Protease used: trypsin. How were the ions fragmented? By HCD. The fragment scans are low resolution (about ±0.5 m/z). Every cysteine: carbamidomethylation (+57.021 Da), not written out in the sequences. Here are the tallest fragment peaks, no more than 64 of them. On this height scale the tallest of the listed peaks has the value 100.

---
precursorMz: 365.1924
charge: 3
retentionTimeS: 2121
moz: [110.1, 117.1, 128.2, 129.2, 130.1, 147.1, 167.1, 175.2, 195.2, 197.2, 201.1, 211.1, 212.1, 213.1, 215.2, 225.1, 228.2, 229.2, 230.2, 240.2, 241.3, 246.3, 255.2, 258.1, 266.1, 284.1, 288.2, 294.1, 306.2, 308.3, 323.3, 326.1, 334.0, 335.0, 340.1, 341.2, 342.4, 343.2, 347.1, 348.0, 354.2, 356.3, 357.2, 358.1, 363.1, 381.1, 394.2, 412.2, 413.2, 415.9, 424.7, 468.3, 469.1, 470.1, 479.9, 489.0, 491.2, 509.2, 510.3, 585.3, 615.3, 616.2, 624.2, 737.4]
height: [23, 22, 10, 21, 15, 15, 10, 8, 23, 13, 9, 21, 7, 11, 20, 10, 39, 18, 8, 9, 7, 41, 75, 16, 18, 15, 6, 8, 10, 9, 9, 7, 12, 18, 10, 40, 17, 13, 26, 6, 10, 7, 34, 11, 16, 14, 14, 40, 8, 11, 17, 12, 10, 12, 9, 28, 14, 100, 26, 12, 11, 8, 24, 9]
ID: VQELDPAGHK
Conf.: 99%
Formula: C47H76N14O16
Monoisotopic mass: 1092.5564 Da
Precursor mass error: -0.9 ppm
Matched intensity: 45%
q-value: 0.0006
Order not shown by the fragments: V1-Q2, G8-H9
Fragment matches:
110.1 Imm-H
147.1 y1
228.2 b2
255.2 y5^2
284.1 y2 or b5-H2O^2
340.1 b3-NH3
341.2 y3
357.2 b3
358.1 b3 13C
394.2 y4-H2O
412.2 y4
413.2 y4 13C
470.1 b4
509.2 y5
510.3 y5 13C
585.3 b5
624.2 y6
737.4 y7